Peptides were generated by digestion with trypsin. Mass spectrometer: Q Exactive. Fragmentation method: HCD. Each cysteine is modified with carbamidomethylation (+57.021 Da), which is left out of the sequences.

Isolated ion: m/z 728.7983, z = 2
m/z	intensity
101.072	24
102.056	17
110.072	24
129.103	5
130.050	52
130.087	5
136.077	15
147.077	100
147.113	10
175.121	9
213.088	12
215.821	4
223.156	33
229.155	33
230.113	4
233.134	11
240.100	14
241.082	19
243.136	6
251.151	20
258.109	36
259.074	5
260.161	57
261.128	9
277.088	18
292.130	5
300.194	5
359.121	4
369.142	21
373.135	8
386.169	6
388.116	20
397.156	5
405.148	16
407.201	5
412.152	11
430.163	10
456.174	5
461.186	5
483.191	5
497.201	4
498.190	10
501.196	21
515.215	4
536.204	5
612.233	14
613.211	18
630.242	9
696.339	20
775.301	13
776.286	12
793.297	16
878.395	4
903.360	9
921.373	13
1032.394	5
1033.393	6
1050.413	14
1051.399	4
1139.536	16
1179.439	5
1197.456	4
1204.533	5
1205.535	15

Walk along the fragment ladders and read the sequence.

The precursor appears at m/z 728.7983 with charge 2+; its neutral mass is 1455.582 Da.

Starting from water plus a proton (19.018), the y series reads from the C-terminus:
y1 147.077: +128.059 = Q
y2 260.161: +113.084 = L/I
y3 407.201: +147.040 = M(+15.99)
How far from the last y ion to MH+? 1049.39 = an unread stretch

From a start of one proton (1.007), the b ions read from the N-terminal end:
b2 258.109: +257.102 = a mass that would fit A + W, or C(+57.02) + P, or E + Q
b3 386.169: +128.060 = Q
b4 515.215: +129.046 = E
b5 630.242: +115.027 = D
b6 793.297: +163.055 = Y
b7 921.373: +128.076 = Q
b8 1050.413: +129.040 = E
b9 1197.456: +147.043 = M(+15.99)
Beyond the last b ion, up to the whole peptide (MH+, less water): 241.12 = a mass that would fit L/I + Q

These steps get as far as [gap 257.102]QEDYQEM[+15.9949]LQ, leaving the gaps open. Read L as L or I.

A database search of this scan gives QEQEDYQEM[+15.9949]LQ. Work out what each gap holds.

The gap of 257.102 is QE, calculated 257.101.
Total: 1455.582 Da calculated, 1455.582 Da from the precursor.

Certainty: confident
Fragment assignments: y1 (147.077), y2 (260.161), y3 (407.201), b2 (258.109), b3 (386.169), b4 (515.215), b5 (630.242), b6 (793.297), b7 (921.373), b8 (1050.413), b9 (1197.456), y1-NH3 (130.050), y2-NH3 (243.136), y7-CH4SO (878.395), b2-H2O (240.100), b2-NH3 (241.082), b3-NH3 (369.142), b4-H2O (497.201), b4-NH3 (498.190), b5-H2O (612.233), b5-NH3 (613.211), b6-H2O (775.301), b6-NH3 (776.286), b7-H2O (903.360), b8-H2O (1032.394), b8-NH3 (1033.393), b9-H2O (1179.439), a1 (101.072), a2 (230.113), internal M[+15.9949]L-CO (233.134), internal M[+15.9949]L (261.128), internal EM[+15.9949] (277.088), internal YQ (292.130), internal QEM[+15.9949] (405.148), internal QEDY (536.204), immonium E (102.056), immonium Y (136.077)